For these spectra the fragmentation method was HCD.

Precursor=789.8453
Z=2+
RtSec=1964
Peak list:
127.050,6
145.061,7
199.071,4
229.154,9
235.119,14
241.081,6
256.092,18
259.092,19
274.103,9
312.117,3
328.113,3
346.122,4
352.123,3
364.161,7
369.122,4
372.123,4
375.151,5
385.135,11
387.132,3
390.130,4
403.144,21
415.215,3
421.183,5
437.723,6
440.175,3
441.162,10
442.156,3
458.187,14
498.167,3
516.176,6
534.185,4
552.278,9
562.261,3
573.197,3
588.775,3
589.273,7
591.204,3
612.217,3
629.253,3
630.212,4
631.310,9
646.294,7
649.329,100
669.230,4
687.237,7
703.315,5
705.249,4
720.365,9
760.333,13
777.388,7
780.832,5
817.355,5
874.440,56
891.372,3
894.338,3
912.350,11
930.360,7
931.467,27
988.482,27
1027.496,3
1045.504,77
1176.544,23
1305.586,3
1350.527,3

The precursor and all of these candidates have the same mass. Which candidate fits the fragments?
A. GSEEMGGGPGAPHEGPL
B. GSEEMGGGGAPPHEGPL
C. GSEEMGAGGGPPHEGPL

A, that is, GSEEMGGGPGAPHEGPL. The matched b and y ions number 22 for A, 20 for B and 16 for C.

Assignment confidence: 99%
Matched peaks: b2-18 = 127.050, b2 = 145.061, y2 = 229.154, int. PH = 235.119, int. EE-18 = 241.081, b3-18 = 256.092, int. EE = 259.092, b3 = 274.103, int. SEE-18 = 328.113, int. SEE = 346.122, int. PHE = 364.161, int. EEM-18 = 372.123, a4 = 375.151, b4-18 = 385.135, int. EEM = 390.130, b4 = 403.144, y4 = 415.215, int. PHEG = 421.183, y9^2 = 437.723, b5-18 = 516.176, b5 = 534.185, y5 = 552.278, b6-18 = 573.197, y13^2 = 588.775, int. PGAPHE = 589.273, b6 = 591.204, b7-18 = 630.212, y6 = 649.329, b8-18 = 687.237, b8 = 705.249, y7 = 720.365, y8 = 777.388, p-18^2 = 780.832, y9 = 874.440, b11-18 = 912.350, b11 = 930.360, y10 = 931.467, y11 = 988.482, y12-18 = 1027.496, y12 = 1045.504, y13 = 1176.544, y14 = 1305.586, b15 = 1350.527